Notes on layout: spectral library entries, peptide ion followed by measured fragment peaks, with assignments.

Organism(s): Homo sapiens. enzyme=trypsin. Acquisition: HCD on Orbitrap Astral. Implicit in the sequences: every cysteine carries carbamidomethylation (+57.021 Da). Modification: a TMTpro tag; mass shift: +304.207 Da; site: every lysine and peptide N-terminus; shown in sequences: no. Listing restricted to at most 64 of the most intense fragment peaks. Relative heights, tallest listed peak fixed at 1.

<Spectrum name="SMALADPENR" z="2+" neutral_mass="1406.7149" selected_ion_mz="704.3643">
<moz>110.0703 112.0863 158.0916 175.1190 199.1070 227.1019 230.1130 230.1690 233.1813 255.1079 272.1344 289.1612 305.2138 341.1467 358.1720 392.2458 455.2248 480.2171 481.2027 497.2472 498.2300 515.2562 520.3051 523.2861 566.3276 594.3236 613.2576 707.4092 778.4480 821.3860 875.4645 893.4730 1229.5533 1235.5808 1246.5862 1249.6089 1250.6085 1251.6083 1252.6061</moz>
<i>0.021 0.012 0.027 0.108 0.011 0.022 0.010 0.025 0.023 0.018 0.077 0.198 0.035 0.021 0.012 0.075 0.011 0.015 0.014 0.010 0.119 1.000 0.015 0.049 0.011 0.078 0.012 0.058 0.033 0.013 0.012 0.227 0.014 0.020 0.057 0.011 0.012 0.029 0.054</i>
<annotation>"" "imm R-NH3" "y(1)-NH3+" "y(1)+" "internal-PE-CO" "internal-PE" "" "" "" "" "y(2)-NH3+" "y(2)+" "whole tag" "internal-PEN" "" "b(1)+" "" "" "" "y(4)-H2O+" "y(4)-NH3+" "y(4)+" "" "b(2)+" "a(3)+" "b(3)+" "y(5)-NH3+" "b(4)+" "b(5)+" "" "b(6)-H2O+" "b(6)+" "" "" "" "" "" "" ""</annotation>
</Spectrum>
Posterior probability: 0.99

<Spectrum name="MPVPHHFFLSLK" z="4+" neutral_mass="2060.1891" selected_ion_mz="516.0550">
<moz>110.0712 120.0815 173.1283 207.0725 235.1173 267.1551 283.2057 285.1076 306.2187 316.6905 323.7000 324.2044 325.6869 370.1975 372.1766 373.2206 392.7568 404.2088 408.2591 416.2451 433.7471 436.2560 446.2509 450.3194 451.3199 470.6461 471.7759 488.2781 502.2794 507.1736 528.2444 533.3020 561.8135 562.3130 565.4117 576.3132 582.9894 585.7286 632.3729 635.8447 638.3213 649.3429 651.4351 730.4309 740.4097 745.9019 749.3981 751.6830 755.3911 759.3614 767.3826 771.3526 816.3882 866.4831 874.4224 878.2393 917.7383 926.7069 974.0444 1008.2166 1044.5537 1082.4963 1086.5935 1517.1476</moz>
<i>0.564 0.223 0.291 0.100 0.086 0.150 0.150 0.086 0.102 0.180 0.135 0.170 0.109 0.112 0.173 0.103 0.109 0.114 0.100 0.124 0.249 0.612 0.152 0.127 1.000 0.182 0.120 0.273 0.432 0.137 0.123 0.387 0.151 0.273 0.114 0.281 0.215 0.102 0.427 0.094 0.141 0.124 0.466 0.080 0.099 0.496 0.185 0.341 0.106 0.130 0.288 0.178 0.121 0.352 0.100 0.324 0.151 0.255 0.332 0.167 0.096 0.094 0.281 0.232</i>
<annotation>"imm H" "imm F" "" "" "" "" "" "" "" "" "" "" "" "" "internal-PHH" "" "" "" "a(1)+" "" "b(5)++" "b(1)+" "" "" "y(1)+" "" "" "" "b(6)++" "" "" "b(2)+" "" "" "" "" "" "" "b(3)+" "" "" "b(8)++" "y(3)+" "" "" "" "b(10)++" "" "" "" "" "" "" "b(5)+" "" "" "" "" "" "" "" "" "" ""</annotation>
</Spectrum>
Posterior probability: 0.99

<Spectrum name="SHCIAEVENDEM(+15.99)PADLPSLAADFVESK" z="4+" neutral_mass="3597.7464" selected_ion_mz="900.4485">
<moz>110.0706 115.0865 120.0804 143.0820 159.0914 185.0924 204.0862 219.1481 230.1700 235.1073 258.1074 280.1660 305.2143 331.1751 345.1711 356.2085 376.1862 387.7133 392.2440 401.7139 437.2309 451.3200 487.7549 501.3100 501.7515 529.3061 538.3525 551.2920 555.2759 649.3812 652.2964 667.3912 689.9886 730.3453 739.3512 745.3459 751.3489 751.6843 766.4617 874.7465 875.4105 906.4246 913.5261 969.9274 972.1284 977.9398 1020.4813 1025.9738 1034.4778 1053.9177 1108.5221 1117.5204 1126.5269 1153.4738 1160.0652 1169.0741 1174.0709 1174.5558 1183.0687 1218.5825 1254.6094 1311.6172 1312.1207 1373.3047</moz>
<i>0.129 0.069 0.710 0.143 0.132 0.085 0.073 0.123 0.157 0.098 0.117 0.091 0.109 0.145 0.546 0.087 0.067 0.078 0.127 0.364 0.304 0.573 0.067 0.093 0.408 0.168 1.000 0.090 0.069 0.198 0.090 0.854 0.194 0.113 0.119 0.534 0.147 0.425 0.284 0.111 0.107 0.100 0.144 0.114 0.074 0.500 0.070 0.072 0.544 0.087 0.067 0.878 0.531 0.072 0.086 0.137 0.100 0.173 0.276 0.095 0.068 0.200 0.358 0.074</i>
<annotation>"imm H" "internal-AA-CO" "imm F" "internal-AA" "" "internal-PS" "" "" "" "" "internal-AAD" "" "whole tag" "" "b(3)++" "" "internal-FVE" "" "b(1)+" "b(4)++" "b(5)++" "y(1)+" "" "a(2)+" "b(6)++" "b(2)+" "y(2)+" "b(7)++" "internal-PSLAAD" "y(3)-H2O+" "" "y(3)+" "" "b(10)++" "" "" "" "" "y(4)+" "" "" "" "y(5)+" "" "" "" "" "" "" "" "" "" "" "" "" "" "" "" "" "" "" "" "" ""</annotation>
</Spectrum>
Posterior probability: 0.90

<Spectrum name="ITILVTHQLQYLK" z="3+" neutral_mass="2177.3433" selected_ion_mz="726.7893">
<moz>110.0713 167.0916 196.0860 230.1708 233.1799 266.1245 305.2136 353.1801 388.2875 390.3035 411.7100 418.2333 418.2963 419.7626 450.3142 451.3198 466.2384 519.3474 537.8407 541.3580 541.8481 550.3593 562.6650 564.4007 570.6627 576.3373 605.8765 628.3601 632.4291 633.4420 642.8230 654.4235 662.9182 690.3728 699.4307 707.4272 713.9088 717.9420 718.4570 721.4461 745.5153 751.4019 755.9183 768.4102 774.0751 844.5820 855.5291 901.6058 906.4561 927.6182 928.6246 937.2063 942.5975 945.6384 946.6329 965.0867 968.6110 969.6183 1009.1057 1010.6119 1034.3455 1079.5376 1283.6840 1576.4397</moz>
<i>1.000 0.124 0.136 0.173 0.213 0.109 0.230 0.113 0.145 0.109 0.109 0.146 0.179 0.114 0.145 0.623 0.168 0.558 0.109 0.130 0.142 0.707 0.137 0.402 0.210 0.112 0.454 0.188 0.764 0.352 0.115 0.200 0.198 0.109 0.111 0.120 0.156 0.239 0.136 0.165 0.720 0.165 0.128 0.175 0.179 0.585 0.264 0.151 0.239 0.205 0.316 0.119 0.364 0.242 0.258 0.117 0.299 0.300 0.171 0.115 0.206 0.112 0.109 0.190</i>
<annotation>"imm H" "" "" "" "" "internal-HQ" "whole tag" "" "" "a(1)+" "" "" "b(1)+" "" "" "y(1)+" "internal-VTHQ" "b(2)+" "" "" "b(7)++" "" "" "y(2)+" "" "" "b(8)++" "" "b(3)+" "" "" "" "" "" "" "" "" "b(10)-NH3++" "" "" "b(4)+" "" "" "" "" "b(5)+" "y(4)+" "" "" "b(6)-H2O+" "" "" "" "b(6)+" "" "" "y(5)+" "y(5)+ iso1" "" "" "" "" "" ""</annotation>
</Spectrum>
Posterior probability: 0.99

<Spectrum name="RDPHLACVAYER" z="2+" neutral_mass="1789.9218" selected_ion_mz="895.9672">
<moz>112.0865 116.0699 158.0919 175.1183 230.1698 235.1183 345.1570 419.2922 461.3146 467.2227 478.3406 479.3235 487.3303 497.7959 504.3591 532.3014 532.8028 539.2664 559.3125 563.8036 564.3092 569.3028 576.3420 578.3071 613.3431 627.3417 627.8403 654.8477 662.8579 663.3596 678.3400 735.3809 744.8899 794.4373 797.3572 809.4105 850.9636 866.4489 868.4025 875.4603 887.4580 887.9520 982.4828 1042.4789 1125.3356 1125.5907 1137.5369 1151.1493 1199.5721 1215.5909 1216.5953 1314.5953 1331.6272 1487.7363 1576.7855 1589.8293 1592.7827 1613.7622 1614.7728 1617.8015 1619.7926 1634.8368 1635.8313 1637.8148</moz>
<i>0.051 0.053 0.058 0.443 0.094 0.088 0.040 0.094 0.150 0.042 0.097 0.070 0.061 0.061 0.228 0.050 0.083 0.044 0.241 0.039 0.071 0.075 0.607 0.152 0.057 0.100 0.168 0.048 0.049 0.218 0.059 0.039 0.042 0.041 0.074 0.139 0.050 0.052 0.072 0.093 0.048 0.720 0.065 0.075 0.066 0.049 0.071 0.045 0.078 0.573 1.000 0.039 0.115 0.051 0.051 0.120 0.063 0.053 0.074 0.117 0.093 0.056 0.063 0.039</i>
<annotation>"imm R-NH3" "" "y(1)-NH3+" "y(1)+" "" "" "internal-LAC" "" "b(1)+" "y(3)+" "" "" "" "b(6)++" "" "" "" "" "b(2)-NH3+" "" "" "" "b(2)+" "" "" "b(8)++" "" "" "b(9)++" "" "internal-PHLACV" "b(10)-H2O++" "" "" "y(6)+" "" "" "" "y(7)+" "" "p-NH3++" "" "" "" "" "" "" "" "" "y(10)+" "" "" "" "" "" "" "" "" "" "" "" "" "" ""</annotation>
</Spectrum>
Posterior probability: 0.99